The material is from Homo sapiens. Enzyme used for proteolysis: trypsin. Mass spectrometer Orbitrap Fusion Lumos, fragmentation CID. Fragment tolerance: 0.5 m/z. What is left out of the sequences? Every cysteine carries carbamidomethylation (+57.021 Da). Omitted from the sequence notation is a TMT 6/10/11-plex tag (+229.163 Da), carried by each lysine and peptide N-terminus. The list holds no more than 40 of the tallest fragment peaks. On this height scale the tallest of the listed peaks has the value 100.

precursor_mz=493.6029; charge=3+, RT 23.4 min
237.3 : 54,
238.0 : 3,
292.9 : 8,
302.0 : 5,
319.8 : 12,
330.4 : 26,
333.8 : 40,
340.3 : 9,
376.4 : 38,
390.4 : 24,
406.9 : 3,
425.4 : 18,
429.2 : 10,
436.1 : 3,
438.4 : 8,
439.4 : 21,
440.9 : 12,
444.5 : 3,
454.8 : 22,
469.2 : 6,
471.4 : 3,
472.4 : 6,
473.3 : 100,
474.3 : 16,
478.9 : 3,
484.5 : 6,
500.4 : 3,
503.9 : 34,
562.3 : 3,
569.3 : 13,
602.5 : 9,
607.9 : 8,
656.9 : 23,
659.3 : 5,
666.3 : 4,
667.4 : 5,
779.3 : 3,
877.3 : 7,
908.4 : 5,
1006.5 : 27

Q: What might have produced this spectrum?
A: {"QAAS(+79.97)PLEPK": "99%"}

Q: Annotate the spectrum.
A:
mz,ion
237.3,y_2 2+
302.0,y_3 2+
330.4,a_1
333.8,b_5-H3PO4 2+
376.4,y_1
390.4,b_6-H3PO4 2+
406.9,y_5 2+
429.2,b_2
439.4,b_6 2+
454.8,b_7-H3PO4 2+
472.4,a_3
473.3,y_2
474.3,y_2 iso1
500.4,b_3
503.9,b_7 2+
569.3,b_4-H3PO4
602.5,y_3
666.3,b_5-H3PO4
667.4,b_4
877.3,b_6
908.4,b_7-H3PO4
1006.5,b_7

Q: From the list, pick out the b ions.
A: b2, b3, b4, b6 and b7.

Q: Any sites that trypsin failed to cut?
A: There are none.

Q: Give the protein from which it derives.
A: Nuclear mitotic apparatus protein 1 (NUMA1, Q14980), residues 268 to 276.